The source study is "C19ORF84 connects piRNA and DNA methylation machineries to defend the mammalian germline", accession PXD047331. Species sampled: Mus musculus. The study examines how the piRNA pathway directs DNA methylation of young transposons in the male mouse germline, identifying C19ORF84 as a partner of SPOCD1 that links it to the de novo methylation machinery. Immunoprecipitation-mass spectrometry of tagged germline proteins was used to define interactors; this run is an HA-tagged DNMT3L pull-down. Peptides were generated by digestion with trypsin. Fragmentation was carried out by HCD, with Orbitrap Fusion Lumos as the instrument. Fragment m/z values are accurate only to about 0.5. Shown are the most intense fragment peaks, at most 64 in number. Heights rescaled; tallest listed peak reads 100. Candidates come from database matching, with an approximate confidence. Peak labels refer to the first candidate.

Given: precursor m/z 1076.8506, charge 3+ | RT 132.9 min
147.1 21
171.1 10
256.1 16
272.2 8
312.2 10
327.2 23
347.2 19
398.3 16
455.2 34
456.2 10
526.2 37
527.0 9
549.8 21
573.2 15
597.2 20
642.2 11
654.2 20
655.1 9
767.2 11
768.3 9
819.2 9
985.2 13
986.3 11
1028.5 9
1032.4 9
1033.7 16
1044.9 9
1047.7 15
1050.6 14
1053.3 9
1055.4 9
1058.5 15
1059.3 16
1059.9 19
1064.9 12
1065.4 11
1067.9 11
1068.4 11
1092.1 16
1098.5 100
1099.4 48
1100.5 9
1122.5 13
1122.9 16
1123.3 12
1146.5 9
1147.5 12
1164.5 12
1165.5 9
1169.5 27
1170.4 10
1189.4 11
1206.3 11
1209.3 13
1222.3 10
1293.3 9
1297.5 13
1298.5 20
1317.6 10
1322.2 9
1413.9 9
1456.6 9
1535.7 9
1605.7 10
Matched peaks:
m/z 347.2: y3 +GDR
m/z 573.2: y5 +LI
m/z 1098.5: y11
m/z 549.8: y11 2+
m/z 1169.5: y12 +A
m/z 1297.5: y14 +GA
m/z 1122.9: y25 2+
m/z 256.1: b3 +[+42.0106]-AAA
m/z 327.2: b4 +A
m/z 398.3: b5 +A
m/z 455.2: b6 +G
m/z 526.2: b7 +A
m/z 597.2: b8 +A
m/z 654.2: b9 +G
m/z 767.2: b10 +L
m/z 272.2: y2-H2O
m/z 1064.9: y24-H2O 2+
m/z 456.2: b6 isotope
m/z 655.1: b9 isotope
m/z 1099.4: y11 isotope
m/z 1170.4: y12 isotope
Matches:
* [+42.0106]-AAAAAGAAGLM[+15.9949]APASAAC[+57.0215]SSGSAGAAPGSQGVLIGDR | probable
Formula: C131H218N42O49S2 | Precursor error: +0.0 ppm | Share of listed intensity explained: 49% | Backbone bonds with an ion: 14 of 36 | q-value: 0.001 | Protein's organism: Mus musculus | Residues the ladder does not order: A1-A3, M11-A12, P13-A23, G24-A25, P27-V32, G35-R37